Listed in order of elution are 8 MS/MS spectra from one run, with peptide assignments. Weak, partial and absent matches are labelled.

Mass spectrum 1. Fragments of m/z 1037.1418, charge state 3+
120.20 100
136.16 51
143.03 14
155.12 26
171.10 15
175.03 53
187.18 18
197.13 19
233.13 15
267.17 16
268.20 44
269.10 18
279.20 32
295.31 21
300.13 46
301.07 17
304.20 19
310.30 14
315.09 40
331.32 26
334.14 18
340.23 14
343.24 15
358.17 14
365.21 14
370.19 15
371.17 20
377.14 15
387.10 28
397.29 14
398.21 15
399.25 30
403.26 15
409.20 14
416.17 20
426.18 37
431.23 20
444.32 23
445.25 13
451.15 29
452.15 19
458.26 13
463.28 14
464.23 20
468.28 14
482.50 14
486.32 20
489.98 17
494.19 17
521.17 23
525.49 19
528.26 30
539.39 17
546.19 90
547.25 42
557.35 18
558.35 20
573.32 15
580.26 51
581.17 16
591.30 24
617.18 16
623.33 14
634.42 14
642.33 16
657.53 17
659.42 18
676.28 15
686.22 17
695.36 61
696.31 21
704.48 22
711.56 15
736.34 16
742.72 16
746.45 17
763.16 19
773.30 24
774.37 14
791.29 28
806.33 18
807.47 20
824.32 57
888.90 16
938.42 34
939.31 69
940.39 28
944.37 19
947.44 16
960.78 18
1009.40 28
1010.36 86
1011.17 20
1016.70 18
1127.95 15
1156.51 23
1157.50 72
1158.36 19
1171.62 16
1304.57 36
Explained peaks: 120.20 [immonium F], 136.16 [immonium Y], 175.03 [y1], 304.20 [y2], 343.24 [b4], 426.18 [b5-H2O], 444.32 [b5], 451.15 [y3], 557.35 [b6], 580.26 [y4], 581.17 [y4 iso1], 686.22 [b7-H2O], 695.36 [y5], 696.31 [y5 iso1], 704.48 [b7], 773.30 [b8-H2O], 774.37 [b8-H2O iso1], 791.29 [b8], 806.33 [y6-H2O], 824.32 [y6], 939.31 [y7], 940.39 [y7 iso1], 1010.36 [y8], 1011.17 [y8 iso1], 1157.50 [y9], 1158.36 [y9 iso1], 1171.62 [b12-H2O], 1304.57 [y10]
Possible identities:
  GGDITLFSPSDVPGLYDAFFADQ(deam)DEFER: 0.95

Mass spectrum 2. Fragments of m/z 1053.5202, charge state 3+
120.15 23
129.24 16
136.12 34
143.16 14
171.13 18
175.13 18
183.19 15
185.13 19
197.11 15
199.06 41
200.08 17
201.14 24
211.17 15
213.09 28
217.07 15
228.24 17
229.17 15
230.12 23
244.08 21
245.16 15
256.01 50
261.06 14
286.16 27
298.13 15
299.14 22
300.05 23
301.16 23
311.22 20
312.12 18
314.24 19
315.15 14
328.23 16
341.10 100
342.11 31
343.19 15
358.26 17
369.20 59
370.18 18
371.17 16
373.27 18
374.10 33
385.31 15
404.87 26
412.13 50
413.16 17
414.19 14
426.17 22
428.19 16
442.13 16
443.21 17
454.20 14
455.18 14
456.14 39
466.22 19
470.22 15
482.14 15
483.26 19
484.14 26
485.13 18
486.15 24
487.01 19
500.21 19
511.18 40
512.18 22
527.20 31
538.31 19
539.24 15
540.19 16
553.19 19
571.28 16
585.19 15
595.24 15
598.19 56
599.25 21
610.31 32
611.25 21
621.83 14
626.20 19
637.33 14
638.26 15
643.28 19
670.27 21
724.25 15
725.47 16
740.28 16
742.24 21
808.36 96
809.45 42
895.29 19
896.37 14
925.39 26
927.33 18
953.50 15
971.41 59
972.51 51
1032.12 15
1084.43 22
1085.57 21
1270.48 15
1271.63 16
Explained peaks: none
Possible identities: no peptide assigned

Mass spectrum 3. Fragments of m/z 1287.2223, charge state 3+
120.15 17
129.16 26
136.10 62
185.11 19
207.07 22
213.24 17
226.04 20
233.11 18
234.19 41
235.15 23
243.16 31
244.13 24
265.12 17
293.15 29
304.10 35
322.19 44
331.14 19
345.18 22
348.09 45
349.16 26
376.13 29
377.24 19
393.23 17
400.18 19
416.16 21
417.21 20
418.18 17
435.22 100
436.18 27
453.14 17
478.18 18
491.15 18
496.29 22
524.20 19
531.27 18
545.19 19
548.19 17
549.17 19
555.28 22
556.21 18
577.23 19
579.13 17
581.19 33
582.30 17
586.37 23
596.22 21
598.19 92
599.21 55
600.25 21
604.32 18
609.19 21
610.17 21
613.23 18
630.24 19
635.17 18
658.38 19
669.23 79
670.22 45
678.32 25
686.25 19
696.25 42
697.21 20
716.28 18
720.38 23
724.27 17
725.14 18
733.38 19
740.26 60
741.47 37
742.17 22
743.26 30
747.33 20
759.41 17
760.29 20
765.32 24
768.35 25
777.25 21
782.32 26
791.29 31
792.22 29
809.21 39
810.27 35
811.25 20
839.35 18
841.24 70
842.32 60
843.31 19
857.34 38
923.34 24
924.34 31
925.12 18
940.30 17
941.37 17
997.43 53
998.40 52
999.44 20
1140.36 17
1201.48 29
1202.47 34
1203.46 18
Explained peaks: 120.15 [immonium F], 136.10 [immonium Y], 226.04 [b2-NH3], 234.19 [y2], 243.16 [b2], 348.09 [y3], 435.22 [y4], 436.18 [y4 iso1], 598.19 [y5], 609.19 [b5], 669.23 [y6], 670.22 [y6 iso1], 696.25 [b6], 697.21 [b6 iso1], 740.26 [y7], 791.29 [b15 2+ or b7-H2O], 809.21 [b7], 841.24 [y8], 923.34 [b8], 940.30 [y9], 997.43 [y10], 1201.48 [y12]
Possible identities:
  NQDNHSINSQN(deam)GDGVGYTMAYEFDGFGVTAAYSNSK: 0.50
  NQDNHSINSQNGDGVGYTMAYEFDGFGVTAAYSN(deam)SK: 0.15
  NQDNHSIN(deam)SQNGDGVGYTMAYEFDGFGVTAAYSNSK: 0.10
  NQDN(deam)HSINSQNGDGVGYTMAYEFDGFGVTAAYSNSK: 0.05
Positional isomers that this scan does not fully resolve.

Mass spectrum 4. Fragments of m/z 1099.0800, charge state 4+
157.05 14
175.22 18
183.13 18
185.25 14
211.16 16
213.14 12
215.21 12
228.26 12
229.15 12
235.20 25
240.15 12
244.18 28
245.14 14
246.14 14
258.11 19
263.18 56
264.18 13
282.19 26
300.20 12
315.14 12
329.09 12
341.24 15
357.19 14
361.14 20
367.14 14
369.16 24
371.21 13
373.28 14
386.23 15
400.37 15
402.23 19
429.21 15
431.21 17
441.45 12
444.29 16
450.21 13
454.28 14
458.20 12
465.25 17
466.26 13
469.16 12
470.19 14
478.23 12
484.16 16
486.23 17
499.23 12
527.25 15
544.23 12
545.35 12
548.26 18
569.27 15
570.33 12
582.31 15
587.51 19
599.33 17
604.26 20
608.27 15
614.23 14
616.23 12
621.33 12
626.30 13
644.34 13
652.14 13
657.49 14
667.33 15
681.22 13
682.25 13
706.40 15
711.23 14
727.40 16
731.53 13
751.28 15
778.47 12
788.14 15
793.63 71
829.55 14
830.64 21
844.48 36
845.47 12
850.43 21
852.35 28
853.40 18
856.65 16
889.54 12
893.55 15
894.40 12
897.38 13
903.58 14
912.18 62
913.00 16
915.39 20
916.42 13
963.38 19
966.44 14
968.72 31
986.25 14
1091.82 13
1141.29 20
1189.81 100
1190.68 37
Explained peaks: none
Possible identities: unknown

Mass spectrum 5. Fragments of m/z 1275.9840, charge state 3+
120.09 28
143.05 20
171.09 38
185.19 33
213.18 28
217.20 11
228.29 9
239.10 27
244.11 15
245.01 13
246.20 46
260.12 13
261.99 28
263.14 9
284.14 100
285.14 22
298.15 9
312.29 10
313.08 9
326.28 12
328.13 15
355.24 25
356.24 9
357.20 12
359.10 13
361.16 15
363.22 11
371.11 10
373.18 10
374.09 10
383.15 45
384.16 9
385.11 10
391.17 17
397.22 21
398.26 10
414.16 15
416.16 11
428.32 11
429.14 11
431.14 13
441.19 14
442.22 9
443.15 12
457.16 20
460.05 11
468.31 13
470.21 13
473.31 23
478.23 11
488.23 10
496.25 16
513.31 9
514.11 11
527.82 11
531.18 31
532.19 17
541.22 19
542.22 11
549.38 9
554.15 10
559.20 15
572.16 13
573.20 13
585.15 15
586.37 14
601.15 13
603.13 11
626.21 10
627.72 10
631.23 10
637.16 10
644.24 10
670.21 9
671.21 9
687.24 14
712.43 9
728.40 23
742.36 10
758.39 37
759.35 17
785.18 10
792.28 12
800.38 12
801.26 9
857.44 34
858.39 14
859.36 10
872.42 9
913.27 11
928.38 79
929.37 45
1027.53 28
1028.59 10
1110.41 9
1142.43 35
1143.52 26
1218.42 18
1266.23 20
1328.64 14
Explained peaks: 120.09 [immonium F], 143.05 [a2], 171.09 [b2], 260.12 [y2], 284.14 [b3], 355.24 [a4], 359.10 [y3], 383.15 [b4], 384.16 [b4 iso1], 468.31 [a5], 473.31 [y4], 496.25 [b5], 586.37 [y5], 728.40 [y7], 800.38 [y14 2+], 857.44 [y15 2+], 1266.23 [y22 2+]
Possible identities:
  AVIVLDENDNVIFSQLVDEITHE(me)PDYDAALNVLK: 0.25
  AVIVLDENDNVIFSQLVDEITHEPDYD(me)AALNVLK: 0.05
Positional isomers that this scan does not fully resolve.

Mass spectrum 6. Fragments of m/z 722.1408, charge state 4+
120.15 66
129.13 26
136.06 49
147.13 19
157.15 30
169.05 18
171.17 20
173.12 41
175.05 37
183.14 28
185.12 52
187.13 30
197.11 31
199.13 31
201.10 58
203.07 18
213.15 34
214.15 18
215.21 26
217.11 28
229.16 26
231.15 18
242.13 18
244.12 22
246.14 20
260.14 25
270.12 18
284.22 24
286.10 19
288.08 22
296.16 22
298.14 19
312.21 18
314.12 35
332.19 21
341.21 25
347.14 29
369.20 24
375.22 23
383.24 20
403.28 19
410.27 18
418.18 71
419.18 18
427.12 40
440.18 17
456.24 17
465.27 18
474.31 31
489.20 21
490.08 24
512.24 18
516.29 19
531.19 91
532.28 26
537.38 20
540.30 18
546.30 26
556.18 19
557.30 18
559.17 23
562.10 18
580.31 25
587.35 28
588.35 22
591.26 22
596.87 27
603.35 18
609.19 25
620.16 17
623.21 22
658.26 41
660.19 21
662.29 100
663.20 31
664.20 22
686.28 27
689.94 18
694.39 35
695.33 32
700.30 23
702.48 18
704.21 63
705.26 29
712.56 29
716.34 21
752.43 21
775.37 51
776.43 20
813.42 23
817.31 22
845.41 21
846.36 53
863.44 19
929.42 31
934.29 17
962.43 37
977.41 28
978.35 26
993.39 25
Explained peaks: 175.05 [y1], 185.12 [a2], 213.15 [b2], 246.14 [y2], 298.14 [a3 or b5 2+], 347.14 [y3], 418.18 [y4], 419.18 [y4 iso1], 531.19 [y5], 532.28 [y5 iso1], 662.29 [y6], 663.20 [y6 iso1], 704.21 [b13 2+], 775.37 [y7], 776.43 [y7 iso1], 845.41 [b8-H2O], 846.36 [y8 or b16 2+], 863.44 [b8], 962.43 [b9], 993.39 [y9]
Possible identities:
  IVLMHTPAVLTETVADTVM(ox)ALMLATAR picked at isotope +1: 0.75
  IVLM(ox)HTPAVLTETVADTVMALMLATAR picked at isotope +1: 0.25
Positional isomers that this scan does not fully resolve.

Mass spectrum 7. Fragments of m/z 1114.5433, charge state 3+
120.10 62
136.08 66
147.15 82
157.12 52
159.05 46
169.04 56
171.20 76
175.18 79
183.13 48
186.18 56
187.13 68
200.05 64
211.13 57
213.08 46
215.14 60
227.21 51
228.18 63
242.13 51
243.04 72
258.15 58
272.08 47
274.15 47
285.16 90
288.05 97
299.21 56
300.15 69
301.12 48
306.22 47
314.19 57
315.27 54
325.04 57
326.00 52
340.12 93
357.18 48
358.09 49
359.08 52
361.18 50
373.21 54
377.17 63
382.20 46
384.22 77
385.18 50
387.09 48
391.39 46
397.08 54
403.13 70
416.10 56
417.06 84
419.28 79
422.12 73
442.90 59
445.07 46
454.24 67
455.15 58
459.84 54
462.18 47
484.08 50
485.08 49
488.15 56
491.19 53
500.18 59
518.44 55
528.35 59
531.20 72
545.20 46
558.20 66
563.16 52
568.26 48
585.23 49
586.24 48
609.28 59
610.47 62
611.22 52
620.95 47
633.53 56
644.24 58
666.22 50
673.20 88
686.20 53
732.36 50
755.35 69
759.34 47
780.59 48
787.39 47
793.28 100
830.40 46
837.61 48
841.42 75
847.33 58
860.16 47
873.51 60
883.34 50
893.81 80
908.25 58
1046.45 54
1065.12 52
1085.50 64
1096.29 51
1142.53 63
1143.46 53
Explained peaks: 120.10 [immonium F], 136.08 [immonium Y], 147.15 [y1], 306.22 [b3], 377.17 [b4], 422.12 [y4], 563.16 [b5], 793.28 [y8], 837.61 [b16 2+], 847.33 [b9], 893.81 [b17 2+], 1085.50 [y10], 1142.53 [y11], 1143.46 [y11 iso1]
Possible identities:
  TGFAWGAGVQMNPLENIVVDVGYEGSNISSTK picked at isotope +1: 0.35
  TGFAWGAGVQMN(deam)PLENIVVDVGYEGSNISSTK: 0.15
  TGFAWGAGVQMNPLEN(deam)IVVDVGYEGSNISSTK: 0.15
Deamidation and a 13C precursor both add about 1 Da.

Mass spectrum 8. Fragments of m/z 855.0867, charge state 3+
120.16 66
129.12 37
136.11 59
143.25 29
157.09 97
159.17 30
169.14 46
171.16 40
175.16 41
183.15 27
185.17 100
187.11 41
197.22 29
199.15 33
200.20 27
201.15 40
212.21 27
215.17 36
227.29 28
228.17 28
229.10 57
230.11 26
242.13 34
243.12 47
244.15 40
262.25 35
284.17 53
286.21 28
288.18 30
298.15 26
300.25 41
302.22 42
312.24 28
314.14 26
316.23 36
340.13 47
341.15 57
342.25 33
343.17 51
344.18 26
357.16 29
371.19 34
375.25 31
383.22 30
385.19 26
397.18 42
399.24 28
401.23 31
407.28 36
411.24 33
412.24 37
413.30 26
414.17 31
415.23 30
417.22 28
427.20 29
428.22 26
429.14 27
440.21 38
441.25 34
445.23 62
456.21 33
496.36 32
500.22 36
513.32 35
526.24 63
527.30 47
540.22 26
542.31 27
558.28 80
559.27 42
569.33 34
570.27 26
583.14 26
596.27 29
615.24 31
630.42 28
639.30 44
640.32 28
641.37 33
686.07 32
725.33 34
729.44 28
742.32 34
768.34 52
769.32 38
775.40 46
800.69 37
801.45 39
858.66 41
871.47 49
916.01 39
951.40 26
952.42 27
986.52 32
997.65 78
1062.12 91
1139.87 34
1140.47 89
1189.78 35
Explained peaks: 136.11 [immonium Y], 157.09 [a2 or y1-H2O], 175.16 [y1], 185.17 [b2], 284.17 [b3], 288.18 [y2], 341.15 [b4], 385.19 [y3-NH3], 440.21 [b5], 569.33 [b6], 686.07 [y12 2+], 858.66 [y15 2+], 871.47 [y8], 916.01 [y16 2+], 952.42 [b17 2+], 986.52 [y9], 997.65 [y17 2+], 1062.12 [y18 2+], 1140.47 [y20 2+], 1189.78 [y21 2+]
Possible identities:
  SPVGVEYDDTERLDDLVSAVNIR picked at isotope +1: 0.75

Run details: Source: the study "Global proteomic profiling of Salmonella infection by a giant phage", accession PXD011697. Source organism: Salmonella phage SPN3US. Conditions of this sample: material: cells; medium: M9CA medium with glucose. Protein digestion was performed with trypsin. The spectra were recorded on Orbitrap Fusion Lumos. Fragment m/z values are accurate only to about 0.5.